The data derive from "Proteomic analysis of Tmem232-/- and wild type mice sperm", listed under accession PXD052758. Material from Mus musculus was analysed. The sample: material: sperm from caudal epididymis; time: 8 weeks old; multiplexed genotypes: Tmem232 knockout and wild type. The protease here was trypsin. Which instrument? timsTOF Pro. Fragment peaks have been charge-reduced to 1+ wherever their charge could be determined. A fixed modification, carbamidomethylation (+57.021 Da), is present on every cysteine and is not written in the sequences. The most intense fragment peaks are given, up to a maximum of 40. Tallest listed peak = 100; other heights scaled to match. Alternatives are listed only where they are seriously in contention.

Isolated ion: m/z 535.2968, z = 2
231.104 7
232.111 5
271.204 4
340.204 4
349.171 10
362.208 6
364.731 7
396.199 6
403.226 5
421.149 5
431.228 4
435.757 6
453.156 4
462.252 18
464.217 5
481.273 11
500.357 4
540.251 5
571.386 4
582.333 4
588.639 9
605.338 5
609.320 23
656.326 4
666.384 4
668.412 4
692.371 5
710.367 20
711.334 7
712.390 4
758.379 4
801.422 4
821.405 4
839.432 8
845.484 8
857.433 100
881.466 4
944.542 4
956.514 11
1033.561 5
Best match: LVFTFISDK, confident
Elemental formula: C52H80N10O14
Taxon: Mus musculus
Residues the ladder does not order: L1-V2, S7-K9
Ion assignments: 857.433 -> y7, 609.320 -> y5, 710.367 -> y6, 462.252 -> y4, 349.171 -> y3, 839.432 -> y7-H2O, 362.208 -> int TFI